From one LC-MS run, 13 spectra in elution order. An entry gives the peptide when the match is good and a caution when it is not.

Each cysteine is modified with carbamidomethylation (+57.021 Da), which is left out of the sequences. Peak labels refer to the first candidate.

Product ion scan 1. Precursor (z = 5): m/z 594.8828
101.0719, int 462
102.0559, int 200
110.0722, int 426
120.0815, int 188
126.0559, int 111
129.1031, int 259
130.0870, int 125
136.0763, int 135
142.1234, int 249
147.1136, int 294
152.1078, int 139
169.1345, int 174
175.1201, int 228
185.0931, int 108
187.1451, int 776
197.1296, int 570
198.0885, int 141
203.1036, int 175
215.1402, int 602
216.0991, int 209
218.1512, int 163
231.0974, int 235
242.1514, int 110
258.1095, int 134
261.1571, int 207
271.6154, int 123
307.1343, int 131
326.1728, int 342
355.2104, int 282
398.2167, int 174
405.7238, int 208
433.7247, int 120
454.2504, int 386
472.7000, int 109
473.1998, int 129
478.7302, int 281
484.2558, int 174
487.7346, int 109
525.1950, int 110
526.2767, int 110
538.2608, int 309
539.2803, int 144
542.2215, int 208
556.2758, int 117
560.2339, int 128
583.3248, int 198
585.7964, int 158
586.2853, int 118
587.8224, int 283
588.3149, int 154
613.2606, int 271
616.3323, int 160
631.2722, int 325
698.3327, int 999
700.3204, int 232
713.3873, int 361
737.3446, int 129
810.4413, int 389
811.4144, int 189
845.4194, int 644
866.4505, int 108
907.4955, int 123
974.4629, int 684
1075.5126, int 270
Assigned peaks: y1 +K at 147.1136, y3 +GG at 261.1571, y4 +H at 398.2167, y5 +Q at 526.2767, y8 +LGD at 811.4144, b2 +QE at 258.1095, b4 +SQ at 473.1998, b5 +S at 560.2339, b6 +A at 631.2722, y1-H2O at 129.1031, y1-NH3 at 130.0870, b5-H2O at 542.2215, b6-H2O at 613.2606, a1 at 101.0719, immonium E at 102.0559, immonium H at 110.0722
Ranked matches:
- QESQSAIQSGN[Deamidated]GHHELLNNNLGDQHGGK	0.55
- QESQSAIQSGNGHHELLNNN[Deamidated]LGDQHGGK	0.10
- QESQSAIQSGNGHHELLN[Deamidated]NNLGDQHGGK	0.10
- QESQSAIQSGNGHHELLNN[Deamidated]NLGDQHGGK	0.10
From protein: non-specific serine/threonine protein kinase (FOB64_000203, A0A8H6C375)
Neutral mass: 2969.378 Da

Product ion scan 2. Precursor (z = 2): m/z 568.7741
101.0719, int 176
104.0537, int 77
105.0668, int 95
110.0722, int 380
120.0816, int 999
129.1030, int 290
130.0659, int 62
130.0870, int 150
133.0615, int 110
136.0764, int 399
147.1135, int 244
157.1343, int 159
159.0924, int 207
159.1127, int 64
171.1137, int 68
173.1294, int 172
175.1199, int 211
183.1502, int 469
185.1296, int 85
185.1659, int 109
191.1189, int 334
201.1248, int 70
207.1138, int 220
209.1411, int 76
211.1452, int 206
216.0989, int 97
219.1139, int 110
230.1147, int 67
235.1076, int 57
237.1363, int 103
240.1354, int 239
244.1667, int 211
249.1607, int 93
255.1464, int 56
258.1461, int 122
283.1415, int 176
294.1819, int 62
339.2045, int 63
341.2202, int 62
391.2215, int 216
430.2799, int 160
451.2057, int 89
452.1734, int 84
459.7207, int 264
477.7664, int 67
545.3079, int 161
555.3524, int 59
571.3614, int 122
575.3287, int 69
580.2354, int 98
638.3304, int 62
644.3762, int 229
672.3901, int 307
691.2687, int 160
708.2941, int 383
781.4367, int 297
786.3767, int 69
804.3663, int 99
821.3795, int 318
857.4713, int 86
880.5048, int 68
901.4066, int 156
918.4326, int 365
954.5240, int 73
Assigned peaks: y1 +N at 133.0615, y4 +PAE[Cation:Na] at 452.1734, y5 +Q at 580.2354, y6 +Q at 708.2941, y7 +L at 821.3795, y8 +P at 918.4326, b2 +FA at 219.1139, y6-NH3 at 691.2687, y8-NH3 at 901.4066, a2 at 191.1189, int PLQ at 339.2045, immonium Q at 101.0719, immonium F at 120.0816
Ranked matches:
- FAPLQQPAEN + a sodium ion in place of a proton (+21.982 Da) (site open)	0.90
From protein: Uncharacterized protein (NUO4, Q5A785)
Neutral mass: 1135.534 Da

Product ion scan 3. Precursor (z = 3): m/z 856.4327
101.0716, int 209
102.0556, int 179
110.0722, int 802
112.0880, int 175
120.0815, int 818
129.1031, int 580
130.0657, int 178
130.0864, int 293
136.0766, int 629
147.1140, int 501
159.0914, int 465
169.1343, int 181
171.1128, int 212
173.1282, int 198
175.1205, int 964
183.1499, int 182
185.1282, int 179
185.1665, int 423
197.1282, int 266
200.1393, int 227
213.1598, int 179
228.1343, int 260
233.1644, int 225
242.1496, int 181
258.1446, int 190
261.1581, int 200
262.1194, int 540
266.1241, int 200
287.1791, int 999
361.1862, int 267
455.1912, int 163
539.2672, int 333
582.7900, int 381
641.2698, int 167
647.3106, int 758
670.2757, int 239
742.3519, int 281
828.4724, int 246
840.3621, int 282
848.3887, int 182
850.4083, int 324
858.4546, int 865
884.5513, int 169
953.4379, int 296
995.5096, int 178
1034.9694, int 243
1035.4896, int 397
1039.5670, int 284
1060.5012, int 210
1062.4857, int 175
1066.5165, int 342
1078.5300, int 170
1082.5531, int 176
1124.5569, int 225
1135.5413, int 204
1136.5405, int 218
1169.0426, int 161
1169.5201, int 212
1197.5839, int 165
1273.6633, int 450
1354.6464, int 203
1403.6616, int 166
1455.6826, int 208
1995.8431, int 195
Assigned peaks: y1 +R at 175.1205, y4++ +IRE at 287.1791, y8++ at 539.2672, y9++ +S at 582.7900, y10++ +E at 647.3106, y13++ +TWD at 848.3887, b2 +VI at 213.1598, b10 at 1273.6633, y8-NH3 at 1060.5012, y18-NH3++ at 1169.0426, a2 at 185.1665, precursor-NH3+++ at 850.4083, immonium E at 102.0556, immonium R-NH3 at 112.0880, immonium Y at 136.0766, immonium W at 159.0914
Ranked matches:
- VIERPLYTWDESPYEDIRER with an M+1 precursor	0.90
Molecular formula: C115H172N30O37
Backbone bonds with an ion: 7 of 19
From protein: Mss51p (MSS51, A0A1D8PU44)
Neutral mass: 2566.276 Da (M+1 peak)

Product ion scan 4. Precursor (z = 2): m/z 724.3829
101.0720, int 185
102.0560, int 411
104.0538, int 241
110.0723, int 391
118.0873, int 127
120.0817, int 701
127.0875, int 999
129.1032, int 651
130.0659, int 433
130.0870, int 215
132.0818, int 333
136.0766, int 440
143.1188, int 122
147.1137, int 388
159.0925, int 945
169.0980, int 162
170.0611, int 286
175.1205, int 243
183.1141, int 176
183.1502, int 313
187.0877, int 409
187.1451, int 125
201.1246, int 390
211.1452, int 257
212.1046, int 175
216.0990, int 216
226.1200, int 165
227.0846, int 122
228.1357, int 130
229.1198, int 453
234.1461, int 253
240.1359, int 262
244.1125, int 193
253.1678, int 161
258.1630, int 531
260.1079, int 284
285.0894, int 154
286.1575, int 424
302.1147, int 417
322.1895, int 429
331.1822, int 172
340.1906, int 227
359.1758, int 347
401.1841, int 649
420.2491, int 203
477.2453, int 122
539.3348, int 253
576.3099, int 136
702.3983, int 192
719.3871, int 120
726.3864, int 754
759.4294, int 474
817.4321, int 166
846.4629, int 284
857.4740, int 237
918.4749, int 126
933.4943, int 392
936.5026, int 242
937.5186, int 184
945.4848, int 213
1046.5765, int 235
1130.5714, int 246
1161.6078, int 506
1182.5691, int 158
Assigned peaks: y1 +K at 147.1137, y4 +TTA at 420.2491, y7 +PLE at 759.4294, y8 +S at 846.4629, y9 +S at 933.4943, y10 +L at 1046.5765, y11 +D at 1161.6078, b2 +VW at 286.1575, b3 +D at 401.1841, y1-H2O at 129.1032, y1-NH3 at 130.0870, y2-NH3 at 201.1246, a2 at 258.1630, int PLE at 340.1906, immonium E at 102.0560, immonium W at 159.0925
Ranked matches:
- VWDLSSPLETTAK with an M+1 precursor	0.99
Molecular formula: C65H103N15O22
Backbone bonds with an ion: 7 of 12
From protein: Mitochondrial escape protein 2 (PRP13, Q5A061)
Neutral mass: 1446.751 Da (M+1 peak)

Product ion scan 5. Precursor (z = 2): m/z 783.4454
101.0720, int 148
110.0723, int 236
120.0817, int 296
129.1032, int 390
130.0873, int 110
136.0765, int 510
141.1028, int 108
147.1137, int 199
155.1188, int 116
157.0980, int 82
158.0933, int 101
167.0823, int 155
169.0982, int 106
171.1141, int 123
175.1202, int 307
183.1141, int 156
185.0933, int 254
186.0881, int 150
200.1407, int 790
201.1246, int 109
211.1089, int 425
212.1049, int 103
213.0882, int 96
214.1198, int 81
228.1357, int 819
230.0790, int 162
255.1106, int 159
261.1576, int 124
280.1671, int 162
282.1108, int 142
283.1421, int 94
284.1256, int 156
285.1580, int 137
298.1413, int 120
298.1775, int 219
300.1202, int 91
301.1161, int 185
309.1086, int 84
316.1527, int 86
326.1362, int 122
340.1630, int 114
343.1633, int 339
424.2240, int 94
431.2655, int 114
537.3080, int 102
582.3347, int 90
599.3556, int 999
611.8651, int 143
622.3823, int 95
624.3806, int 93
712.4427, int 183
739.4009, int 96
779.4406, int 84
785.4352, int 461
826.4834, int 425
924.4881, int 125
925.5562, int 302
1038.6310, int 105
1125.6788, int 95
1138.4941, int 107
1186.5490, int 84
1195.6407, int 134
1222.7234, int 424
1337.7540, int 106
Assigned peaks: y1 +K at 147.1137, y4 +GNL at 431.2655, y6 +PA at 599.3556, y7 +L at 712.4427, y8 +N at 826.4834, y9 +V at 925.5562, y10 +L at 1038.6310, y11 +S at 1125.6788, y12 +P at 1222.7234, y12++ at 611.8651, y13 +D at 1337.7540, b2 +NL at 228.1357, b3 +D at 343.1633, b7 at 739.4009, y1-H2O at 129.1032, y1-NH3 at 130.0873, y6-NH3 at 582.3347, b2-NH3 at 211.1089, b3-NH3 at 326.1362, a2 at 200.1407, int PA-CO at 141.1028, int PS-CO at 157.0980, int PS-H2O at 167.0823, int PA at 169.0982, int SL-H2O at 183.1141, int PS at 185.0933, int SL at 201.1246, int DP at 213.0882, int VN at 214.1198, int PSL-H2O at 280.1671, int DPS-H2O at 282.1108, int GNL at 285.1580, int PSL at 298.1775, int DPS at 300.1202, int PAGN at 340.1630
Ranked matches:
- NLDPSLVNLPAGNLK with an M+1 precursor	0.99
Molecular formula: C69H117N19O22
Backbone bonds with an ion: 10 of 14
From protein: Exomer complex subunit (BUD7, Q59N76)
Neutral mass: 1564.876 Da (M+1 peak)

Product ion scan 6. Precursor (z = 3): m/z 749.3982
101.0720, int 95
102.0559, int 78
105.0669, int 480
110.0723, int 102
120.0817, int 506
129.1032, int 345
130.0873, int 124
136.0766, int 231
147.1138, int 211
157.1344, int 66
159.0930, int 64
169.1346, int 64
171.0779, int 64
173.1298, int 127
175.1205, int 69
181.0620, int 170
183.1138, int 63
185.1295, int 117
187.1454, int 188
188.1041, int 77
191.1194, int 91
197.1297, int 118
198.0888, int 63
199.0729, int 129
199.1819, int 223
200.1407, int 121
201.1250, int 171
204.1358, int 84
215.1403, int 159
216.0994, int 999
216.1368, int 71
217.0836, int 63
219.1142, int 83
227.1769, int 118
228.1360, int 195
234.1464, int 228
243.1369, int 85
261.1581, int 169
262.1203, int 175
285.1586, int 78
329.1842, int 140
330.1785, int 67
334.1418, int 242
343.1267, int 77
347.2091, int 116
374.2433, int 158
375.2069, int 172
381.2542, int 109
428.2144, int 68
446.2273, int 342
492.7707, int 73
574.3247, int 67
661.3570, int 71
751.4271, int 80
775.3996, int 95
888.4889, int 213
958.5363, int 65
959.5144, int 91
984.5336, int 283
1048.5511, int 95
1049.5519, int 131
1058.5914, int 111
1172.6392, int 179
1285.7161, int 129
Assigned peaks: y1 +K at 147.1138, y2 +S at 234.1464, y4 +PD at 446.2273, y5 +K at 574.3247, y6 +S at 661.3570, y7 +N at 775.3996, y8 +L at 888.4889, y10 +GL at 1058.5914, y11 +N at 1172.6392, y12 +I at 1285.7161, b2 +SQ at 216.0994, b3 +L at 329.1842, y1-H2O at 129.1032, y1-NH3 at 130.0873, y2-H2O at 216.1368, y4-H2O at 428.2144, y9-NH3 at 984.5336, y9-NH3++ at 492.7707, b2-H2O at 198.0888, b2-NH3 at 199.0729, a2 at 188.1041, int ING at 285.1586, int NSK at 330.1785, immonium Q at 101.0720, immonium E at 102.0559
Ranked matches:
- SQLNTSSEIINGLLNSKPDSK with an M+1 precursor	0.95
Molecular formula: C94H161N27O36
Backbone bonds with an ion: 12 of 20
From protein: Putative NADPH-dependent methylglyoxal reductase GRP2 (GRP2, P83775)
Neutral mass: 2245.173 Da (M+1 peak)

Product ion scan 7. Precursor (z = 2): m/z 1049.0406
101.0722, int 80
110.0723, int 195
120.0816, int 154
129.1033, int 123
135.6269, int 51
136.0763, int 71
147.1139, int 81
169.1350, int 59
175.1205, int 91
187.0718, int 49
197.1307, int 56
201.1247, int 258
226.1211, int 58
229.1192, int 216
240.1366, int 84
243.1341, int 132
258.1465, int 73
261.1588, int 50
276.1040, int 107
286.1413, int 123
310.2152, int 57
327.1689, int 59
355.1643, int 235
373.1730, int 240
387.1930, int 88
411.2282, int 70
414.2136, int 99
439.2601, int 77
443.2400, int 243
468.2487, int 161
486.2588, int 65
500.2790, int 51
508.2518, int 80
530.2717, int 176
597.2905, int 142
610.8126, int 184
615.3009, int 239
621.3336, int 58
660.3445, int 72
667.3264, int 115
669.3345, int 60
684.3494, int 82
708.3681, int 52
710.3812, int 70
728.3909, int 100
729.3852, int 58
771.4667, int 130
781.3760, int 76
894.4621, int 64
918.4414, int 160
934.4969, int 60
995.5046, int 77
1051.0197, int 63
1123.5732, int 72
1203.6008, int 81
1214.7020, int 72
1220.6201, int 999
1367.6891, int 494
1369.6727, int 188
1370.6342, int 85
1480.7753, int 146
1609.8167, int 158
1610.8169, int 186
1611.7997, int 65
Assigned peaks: y1 +R at 175.1205, y4 +PNG at 443.2400, y5 +S at 530.2717, y6 +H at 667.3264, y7 +N at 781.3760, y8 +L at 894.4621, y9 +T at 995.5046, y10 +Q at 1123.5732, y11 +P at 1220.6201, y11++ at 610.8126, y12 +F at 1367.6891, y12++ at 684.3494, y13 +I at 1480.7753, y14 +E at 1609.8167, b2 +DL at 229.1192, b3 +G at 286.1413, b4 +S at 373.1730, b5 +I at 486.2588, b6 +E at 615.3009, b7 +I at 728.3909, y11-NH3 at 1203.6008, b4-H2O at 355.1643, b5-H2O at 468.2487, b6-H2O at 597.2905, b7-H2O at 710.3812, a2 at 201.1247, a3 at 258.1465, int PQ at 226.1211, int IE at 243.1341, int IF at 261.1588, int PQT at 327.1689, int GSIE at 387.1930, immonium Q at 101.0722, immonium H at 110.0723, immonium F at 120.0816, y14 13C at 1610.8169
Ranked matches:
- DLGSIEIFPQTLNHSPNGR with an M+2 precursor	0.99
Molecular formula: C91H143N27O30
Backbone bonds with an ion: 15 of 18
From protein: Coatomer subunit beta' (SEC27, A0A1D8PPV5)
Neutral mass: 2096.067 Da (M+2 peak)

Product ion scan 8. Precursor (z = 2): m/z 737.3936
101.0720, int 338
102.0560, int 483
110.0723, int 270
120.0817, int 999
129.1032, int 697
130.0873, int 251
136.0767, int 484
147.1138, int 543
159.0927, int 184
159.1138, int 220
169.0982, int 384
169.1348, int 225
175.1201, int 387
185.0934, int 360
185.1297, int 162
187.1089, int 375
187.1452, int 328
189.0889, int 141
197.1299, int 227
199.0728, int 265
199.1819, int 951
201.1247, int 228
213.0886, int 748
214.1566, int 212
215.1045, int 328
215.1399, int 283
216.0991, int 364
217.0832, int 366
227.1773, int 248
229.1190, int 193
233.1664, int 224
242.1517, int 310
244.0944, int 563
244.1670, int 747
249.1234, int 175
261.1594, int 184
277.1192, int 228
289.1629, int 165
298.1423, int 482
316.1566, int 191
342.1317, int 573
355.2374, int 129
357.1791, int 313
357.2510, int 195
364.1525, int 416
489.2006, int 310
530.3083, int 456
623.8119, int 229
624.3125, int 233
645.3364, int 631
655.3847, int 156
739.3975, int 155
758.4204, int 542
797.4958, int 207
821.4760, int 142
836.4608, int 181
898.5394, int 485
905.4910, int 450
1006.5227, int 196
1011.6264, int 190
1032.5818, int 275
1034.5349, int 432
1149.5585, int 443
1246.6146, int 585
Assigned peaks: y1 +R at 175.1201, y2 +N at 289.1629, y4 +QI at 530.3083, y5 +D at 645.3364, y6 +I at 758.4204, y7 +F at 905.4910, y8 +E at 1034.5349, y9 +D at 1149.5585, y10 +P at 1246.6146, y10++ at 623.8119, b2 +LI at 227.1773, a2 at 199.1819, int PDE at 342.1317, int IDQ at 357.1791, int PDEF at 489.2006, immonium Q at 101.0720, immonium E at 102.0560, immonium F at 120.0817, y10++ 13C at 624.3125
Ranked matches:
- LIPDEFIDQINR with an M+1 precursor	0.99
Molecular formula: C66H105N17O21
Backbone bonds with an ion: 9 of 11
From protein: Mitochondrial 15S rRNA processing factor CCM1 (PPR7, A0A1D8PIL7)
Neutral mass: 1472.773 Da (M+1 peak)

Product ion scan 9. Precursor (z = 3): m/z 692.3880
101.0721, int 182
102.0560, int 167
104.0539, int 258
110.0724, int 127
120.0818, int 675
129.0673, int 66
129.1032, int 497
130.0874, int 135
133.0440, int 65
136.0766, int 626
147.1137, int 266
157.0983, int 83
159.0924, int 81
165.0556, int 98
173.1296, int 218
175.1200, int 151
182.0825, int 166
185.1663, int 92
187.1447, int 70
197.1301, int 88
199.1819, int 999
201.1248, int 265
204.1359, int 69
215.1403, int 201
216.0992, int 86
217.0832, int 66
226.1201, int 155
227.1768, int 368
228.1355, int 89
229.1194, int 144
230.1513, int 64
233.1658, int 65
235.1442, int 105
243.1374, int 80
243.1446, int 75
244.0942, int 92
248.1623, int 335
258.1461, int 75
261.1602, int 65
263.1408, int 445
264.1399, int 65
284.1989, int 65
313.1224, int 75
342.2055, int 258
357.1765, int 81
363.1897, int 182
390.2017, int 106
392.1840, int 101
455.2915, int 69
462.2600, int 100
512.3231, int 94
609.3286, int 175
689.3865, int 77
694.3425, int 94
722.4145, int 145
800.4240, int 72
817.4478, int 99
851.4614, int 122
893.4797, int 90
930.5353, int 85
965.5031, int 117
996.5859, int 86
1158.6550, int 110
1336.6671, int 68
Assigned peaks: y1 +K at 147.1137, y2 +T at 248.1623, y3 +D at 363.1897, y4 +V at 462.2600, y5 +F at 609.3286, y6 +L at 722.4145, y7 +E at 851.4614, y8 +N at 965.5031, y11 +EEL at 1336.6671, b2 +LL at 227.1768, b3 +G at 284.1989, b9 at 996.5859, y1-H2O at 129.1032, y1-NH3 at 130.0874, y2-H2O at 230.1513, a2 at 199.1819, int ELN at 357.1765, immonium E at 102.0560, immonium F at 120.0818
Ranked matches:
- LLGVNKLEELNELFVDTK with an M+1 precursor	0.98
Molecular formula: C94H156N22O30
Backbone bonds with an ion: 12 of 17
From protein: L-lactate dehydrogenase (cytochrome) (CYB2, Q5AKX8)
Neutral mass: 2074.142 Da (M+1 peak)

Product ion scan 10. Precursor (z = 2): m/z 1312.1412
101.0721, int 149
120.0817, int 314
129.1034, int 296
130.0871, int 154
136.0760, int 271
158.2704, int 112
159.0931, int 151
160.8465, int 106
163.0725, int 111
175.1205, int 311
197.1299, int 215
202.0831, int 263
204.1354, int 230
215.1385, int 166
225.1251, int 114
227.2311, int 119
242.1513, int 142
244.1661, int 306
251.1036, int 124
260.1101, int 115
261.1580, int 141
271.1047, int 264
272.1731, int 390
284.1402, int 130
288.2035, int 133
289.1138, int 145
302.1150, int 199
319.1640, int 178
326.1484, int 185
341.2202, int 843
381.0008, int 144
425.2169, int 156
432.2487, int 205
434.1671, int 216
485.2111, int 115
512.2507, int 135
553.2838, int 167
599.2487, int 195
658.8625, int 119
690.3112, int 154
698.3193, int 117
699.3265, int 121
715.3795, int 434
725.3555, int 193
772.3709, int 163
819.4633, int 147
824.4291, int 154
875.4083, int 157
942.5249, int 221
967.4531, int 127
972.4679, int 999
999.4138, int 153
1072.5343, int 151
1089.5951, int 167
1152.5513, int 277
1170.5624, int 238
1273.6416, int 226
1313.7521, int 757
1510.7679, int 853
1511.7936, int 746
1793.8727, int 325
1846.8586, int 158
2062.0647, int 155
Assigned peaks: y2 +PK at 244.1661, y3 +P at 341.2202, y14 at 1510.7679, b2 +NS at 202.0831, b3 +S at 289.1138, b5 +YF at 599.2487, b6 +V at 698.3193, b8 +DW at 999.4138, y1-H2O at 129.1034, y1-NH3 at 130.0871, b3-H2O at 271.1047, b4-H2O at 434.1671, int PNN at 326.1484, int PNNV at 425.2169, int DWIP at 512.2507, immonium Q at 101.0721, immonium F at 120.0817, immonium Y at 136.0760, immonium W at 159.0931, b6 13C at 699.3265
Ranked matches:
- NSSYFVDWIPNNVQTAVCSVPPK with an M+1 precursor	0.90
Molecular formula: C118H176N30O36S
Backbone bonds with an ion: 8 of 22
From protein: Tubulin beta chain (TUB2, P10875)
Neutral mass: 2622.268 Da (M+1 peak)

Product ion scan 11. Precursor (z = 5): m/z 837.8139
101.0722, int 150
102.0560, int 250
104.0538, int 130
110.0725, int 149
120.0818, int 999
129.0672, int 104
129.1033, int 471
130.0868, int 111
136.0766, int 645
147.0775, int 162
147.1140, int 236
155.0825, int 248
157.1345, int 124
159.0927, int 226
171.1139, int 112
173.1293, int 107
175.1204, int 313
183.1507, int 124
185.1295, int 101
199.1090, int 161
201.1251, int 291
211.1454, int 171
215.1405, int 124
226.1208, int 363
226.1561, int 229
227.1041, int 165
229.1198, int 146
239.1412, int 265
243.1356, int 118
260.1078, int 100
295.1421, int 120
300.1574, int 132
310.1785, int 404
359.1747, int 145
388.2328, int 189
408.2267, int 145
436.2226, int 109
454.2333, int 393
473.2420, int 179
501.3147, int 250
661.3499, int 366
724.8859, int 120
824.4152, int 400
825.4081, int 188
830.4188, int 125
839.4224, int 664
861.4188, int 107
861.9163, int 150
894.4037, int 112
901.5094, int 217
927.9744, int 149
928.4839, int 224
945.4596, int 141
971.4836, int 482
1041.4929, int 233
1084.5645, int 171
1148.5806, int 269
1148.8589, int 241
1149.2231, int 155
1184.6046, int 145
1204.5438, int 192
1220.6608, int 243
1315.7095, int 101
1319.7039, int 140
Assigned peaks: y1 +R at 175.1204, y4 +GGV at 388.2328, y5 +L at 501.3147, y6 +C at 661.3499, y7 +Y at 824.4152, y8 +F at 971.4836, y9 +I at 1084.5645, y16++ at 927.9744, a2 at 147.0775, int PGA at 226.1208, int ALD at 300.1574, int PGALD at 454.2333, immonium Q at 101.0722, immonium E at 102.0560, immonium H at 110.0725, immonium F at 120.0818, immonium Y at 136.0766, y16++ 13C at 928.4839
Ranked matches:
- SSPGALDLPEEDFQEHFGFPKPSTDKELIFYCLGGVR with an M+2 precursor	0.60
Neutral mass: 4184.033 Da (M+2 peak)

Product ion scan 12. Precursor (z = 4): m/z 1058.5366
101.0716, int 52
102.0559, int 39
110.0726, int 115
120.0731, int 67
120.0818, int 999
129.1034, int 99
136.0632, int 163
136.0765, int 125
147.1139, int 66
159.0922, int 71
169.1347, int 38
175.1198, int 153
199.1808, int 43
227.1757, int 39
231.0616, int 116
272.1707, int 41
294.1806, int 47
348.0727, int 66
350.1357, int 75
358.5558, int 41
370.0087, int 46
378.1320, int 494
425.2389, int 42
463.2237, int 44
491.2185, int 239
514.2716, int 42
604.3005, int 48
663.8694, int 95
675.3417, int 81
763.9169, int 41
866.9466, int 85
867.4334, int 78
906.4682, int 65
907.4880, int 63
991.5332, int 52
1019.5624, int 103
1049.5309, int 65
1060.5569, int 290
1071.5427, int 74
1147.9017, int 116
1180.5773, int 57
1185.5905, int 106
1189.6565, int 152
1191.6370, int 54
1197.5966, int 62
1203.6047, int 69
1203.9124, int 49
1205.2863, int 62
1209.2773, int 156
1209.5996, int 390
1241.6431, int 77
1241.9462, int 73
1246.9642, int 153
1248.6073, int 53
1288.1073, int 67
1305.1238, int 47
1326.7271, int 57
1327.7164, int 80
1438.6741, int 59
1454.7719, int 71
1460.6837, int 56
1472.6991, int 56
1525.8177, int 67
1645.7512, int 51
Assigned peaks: y1 +R at 175.1198, y7 at 906.4682, y8 +I at 1019.5624, y10 +GI at 1189.6565, y11 +H at 1326.7271, y11++ at 663.8694, y13 +AQ at 1525.8177, y17++ at 991.5332, y28+++ at 1071.5427, y30+++ +ND at 1147.9017, y31+++ +L at 1185.5905, y32+++ +A at 1209.2773, y33+++ +L at 1246.9642, b2 +DD at 231.0616, b3 +F at 378.1320, b4 +L at 491.2185, b5 +L at 604.3005, b6 +A at 675.3417, b13 at 1454.7719, a3 at 350.1357, int LL-CO at 199.1808, int LL at 227.1757, immonium Q at 101.0716, immonium E at 102.0559, immonium H at 110.0726, immonium F at 120.0818
Ranked matches:
- DDFLLALNDIRPAFGTDEEDLSQQAQHGIIQFNQTIR with an M+2 precursor	0.85
Molecular formula: C185H286N52O62
Backbone bonds with an ion: 15 of 36
From protein: Vesicular-fusion protein SEC18 (SEC18, P34732)
Neutral mass: 4230.117 Da (M+2 peak)

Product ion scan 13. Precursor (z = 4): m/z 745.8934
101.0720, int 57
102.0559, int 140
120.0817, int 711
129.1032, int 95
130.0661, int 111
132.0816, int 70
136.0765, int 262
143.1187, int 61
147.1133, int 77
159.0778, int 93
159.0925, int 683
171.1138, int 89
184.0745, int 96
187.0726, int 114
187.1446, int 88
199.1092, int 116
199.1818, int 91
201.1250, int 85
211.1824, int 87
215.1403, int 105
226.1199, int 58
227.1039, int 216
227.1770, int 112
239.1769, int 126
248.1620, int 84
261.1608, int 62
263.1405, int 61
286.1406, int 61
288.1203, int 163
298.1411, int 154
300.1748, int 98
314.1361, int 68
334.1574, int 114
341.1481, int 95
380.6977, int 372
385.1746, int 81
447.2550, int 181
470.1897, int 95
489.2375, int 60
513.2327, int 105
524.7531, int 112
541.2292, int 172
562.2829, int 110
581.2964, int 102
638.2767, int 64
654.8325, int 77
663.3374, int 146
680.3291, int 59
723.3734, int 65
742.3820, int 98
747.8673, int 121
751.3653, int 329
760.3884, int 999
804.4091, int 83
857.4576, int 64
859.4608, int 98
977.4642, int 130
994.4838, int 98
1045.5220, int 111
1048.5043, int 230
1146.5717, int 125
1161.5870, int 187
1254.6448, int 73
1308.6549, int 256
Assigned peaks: y1 +K at 147.1133, y2 +T at 248.1620, y4 +AQ at 447.2550, y5 +D at 562.2829, y6 +T at 663.3374, y7 +P at 760.3884, y7++ at 380.6977, y8 +V at 859.4608, y10 +GE at 1045.5220, y11 +T at 1146.5717, b3 +APG at 226.1199, b6 +GEE at 541.2292, b7 +P at 638.2767, b8 +L at 751.3653, b10 +PE at 977.4642, b11 +A at 1048.5043, b12 +L at 1161.5870, b13 +F at 1308.6549, y1-H2O at 129.1032, y7-H2O at 742.3820, a6 at 513.2327, a8 at 723.3734, int TG at 159.0778, int PT-CO at 171.1138, int GE at 187.0726, int LT-CO at 187.1446, int PT at 199.1092, int LL-CO at 199.1818, int LT at 215.1403, int EP at 227.1039, int LL at 227.1770, int LF at 261.1608, int GEV at 286.1406, int TGE at 288.1203, int PEA at 298.1411, int WL at 300.1748, int PTD at 314.1361, int FW at 334.1574, int PGGE at 341.1481, int PTDA at 385.1746, int PGGEE at 470.1897, immonium Q at 101.0720, immonium E at 102.0559, immonium F at 120.0817, immonium W at 159.0925
Ranked matches:
- APGGEEPLPEALFWLLLTGEVPTDAQTK with an M+1 precursor	0.95
Molecular formula: C137H211N31O43
Backbone bonds with an ion: 17 of 27
From protein: Citrate synthase (CIT1, A0A1D8PSH3)
Neutral mass: 2979.544 Da (M+1 peak)

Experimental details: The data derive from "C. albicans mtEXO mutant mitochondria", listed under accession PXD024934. The sample was obtained from Candida albicans. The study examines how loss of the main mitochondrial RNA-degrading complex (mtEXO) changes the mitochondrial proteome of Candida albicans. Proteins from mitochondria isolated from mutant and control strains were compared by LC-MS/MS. Protease: trypsin. Precursors were fragmented using HCD; instrument: LTQ Orbitrap Elite.